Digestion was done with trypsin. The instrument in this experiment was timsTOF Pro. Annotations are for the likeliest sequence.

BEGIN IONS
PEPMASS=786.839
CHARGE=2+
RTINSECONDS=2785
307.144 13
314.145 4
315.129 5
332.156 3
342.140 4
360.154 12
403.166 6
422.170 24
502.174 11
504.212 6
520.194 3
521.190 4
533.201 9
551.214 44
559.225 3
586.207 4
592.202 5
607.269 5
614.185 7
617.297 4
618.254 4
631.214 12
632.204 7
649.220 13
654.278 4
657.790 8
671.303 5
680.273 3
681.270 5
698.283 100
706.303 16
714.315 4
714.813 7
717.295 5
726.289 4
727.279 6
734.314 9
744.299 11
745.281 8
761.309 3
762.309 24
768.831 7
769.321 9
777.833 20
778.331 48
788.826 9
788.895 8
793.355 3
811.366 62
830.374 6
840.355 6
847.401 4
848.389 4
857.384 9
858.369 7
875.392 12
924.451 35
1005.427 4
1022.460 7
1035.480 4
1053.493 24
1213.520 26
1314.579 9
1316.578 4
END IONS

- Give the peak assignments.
  y2 +C[+57.0215]K (307.144), y3 +D (422.170), y4 +E (551.214), y5 +F (698.283), y6 +L (811.366), y7 +L (924.451), y8 +E (1053.493), y9 +C[+57.0215] (1213.520), y9++ (607.269), y10 +T (1314.579), y10++ (657.790), y11++ +N (714.813), b4 (360.154), b6 +C[+57.0215]E (649.220), b7 +L (762.309), b8 +L (875.392), b9 +F (1022.460), y4-H2O (533.201), y5-H2O (680.273), y6-H2O (793.355), y8-H2O (1035.480), y11-NH3++ (706.303), b4-H2O (342.140), b5-H2O (502.174), b6-H2O (631.214), b6-NH3 (632.204), b7-H2O (744.299), b7-NH3 (745.281), b8-H2O (857.384), b8-NH3 (858.369), b9-NH3 (1005.427), a4 (332.156), a7 (734.314), a8 (847.401), parent-H2O++ (777.833), parent-NH3++ (778.331), internal-C[+57.0215]EL (403.166), internal-TC[+57.0215]EL (504.212)

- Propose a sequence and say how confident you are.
  * GSNTC[+57.0215]ELLFEDC[+57.0215]K - very high, 99%

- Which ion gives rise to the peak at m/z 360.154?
  Assignment for m/z 360.154: b4, i.e. the first 4 residues (GSNT), charge 1+.